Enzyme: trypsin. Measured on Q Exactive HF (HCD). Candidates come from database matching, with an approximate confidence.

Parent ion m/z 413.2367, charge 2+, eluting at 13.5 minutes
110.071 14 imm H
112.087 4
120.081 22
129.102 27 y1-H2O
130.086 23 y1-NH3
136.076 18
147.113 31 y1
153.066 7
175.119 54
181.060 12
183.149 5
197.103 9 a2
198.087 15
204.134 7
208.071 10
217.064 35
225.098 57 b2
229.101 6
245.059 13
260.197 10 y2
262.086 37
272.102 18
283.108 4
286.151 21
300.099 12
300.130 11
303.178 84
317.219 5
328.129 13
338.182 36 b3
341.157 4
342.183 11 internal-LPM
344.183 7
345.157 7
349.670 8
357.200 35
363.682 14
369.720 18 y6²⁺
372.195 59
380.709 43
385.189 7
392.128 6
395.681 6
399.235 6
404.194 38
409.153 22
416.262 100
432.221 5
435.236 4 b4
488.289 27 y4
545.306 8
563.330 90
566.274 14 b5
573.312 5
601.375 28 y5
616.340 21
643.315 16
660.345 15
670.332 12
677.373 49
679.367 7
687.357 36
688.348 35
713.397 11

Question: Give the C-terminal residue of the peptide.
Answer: Lysine (K).

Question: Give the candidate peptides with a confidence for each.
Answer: SHLPMIK (very high, 99%)

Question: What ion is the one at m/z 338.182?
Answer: mz=338.182; ion=b3; description=the first 3 residues (SHL), charge 1+

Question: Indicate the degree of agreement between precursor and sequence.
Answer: Theoretical m/z = 413.2362, thus error = +1.2 ppm.

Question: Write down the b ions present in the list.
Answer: b2, b3, b4 and b5.